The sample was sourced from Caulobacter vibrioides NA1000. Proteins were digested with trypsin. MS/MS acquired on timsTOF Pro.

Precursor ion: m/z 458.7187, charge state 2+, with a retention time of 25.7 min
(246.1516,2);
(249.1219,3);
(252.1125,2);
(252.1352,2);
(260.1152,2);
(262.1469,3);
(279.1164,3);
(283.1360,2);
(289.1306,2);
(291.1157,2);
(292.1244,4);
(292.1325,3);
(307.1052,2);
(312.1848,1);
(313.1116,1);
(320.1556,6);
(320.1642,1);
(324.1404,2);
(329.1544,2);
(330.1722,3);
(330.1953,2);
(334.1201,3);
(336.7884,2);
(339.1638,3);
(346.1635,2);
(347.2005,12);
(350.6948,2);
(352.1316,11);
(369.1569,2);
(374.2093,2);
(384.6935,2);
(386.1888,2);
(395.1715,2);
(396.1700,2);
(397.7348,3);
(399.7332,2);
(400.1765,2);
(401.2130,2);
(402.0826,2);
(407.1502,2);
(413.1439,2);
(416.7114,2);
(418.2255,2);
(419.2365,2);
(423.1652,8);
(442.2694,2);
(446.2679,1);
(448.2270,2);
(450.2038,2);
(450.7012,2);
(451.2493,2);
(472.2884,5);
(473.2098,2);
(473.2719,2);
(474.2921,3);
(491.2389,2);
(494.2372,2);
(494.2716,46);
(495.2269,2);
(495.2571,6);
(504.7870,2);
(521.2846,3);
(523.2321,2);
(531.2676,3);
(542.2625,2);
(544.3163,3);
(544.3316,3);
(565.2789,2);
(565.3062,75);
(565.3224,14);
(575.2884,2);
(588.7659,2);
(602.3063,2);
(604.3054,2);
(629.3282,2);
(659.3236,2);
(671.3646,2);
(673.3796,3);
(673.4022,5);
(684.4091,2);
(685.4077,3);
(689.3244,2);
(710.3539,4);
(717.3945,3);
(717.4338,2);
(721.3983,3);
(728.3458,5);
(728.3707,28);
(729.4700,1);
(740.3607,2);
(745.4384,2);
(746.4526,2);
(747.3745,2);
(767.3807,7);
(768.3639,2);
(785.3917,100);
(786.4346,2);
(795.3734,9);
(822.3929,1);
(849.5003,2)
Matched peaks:
* 246.1516 = y2
* 347.2005 = y3
* 494.2716 = y4
* 565.3062 = y5
* 728.3707 = y6
* 785.3917 = y7
* 352.1316 = b3
* 423.1652 = b4
* 330.1722 = y3-NH3
* 710.3539 = y6-H2O
* 767.3807 = y7-H2O
* 768.3639 = y7-NH3
* 334.1201 = b3-H2O
* 324.1404 = a3
* 395.1715 = a4
* 450.2038 = p-NH3^2
* 249.1219 = int. FT
Potential peptides:
#1 MGYAFTAR, probability 0.99
PTMs: none
Calculated mass: 915.4273 Da
Protein: Orotidine 5'-phosphate decarboxylase (pyrF, B8GXJ5)
Location: 126-133
Protein's organism: Caulobacter vibrioides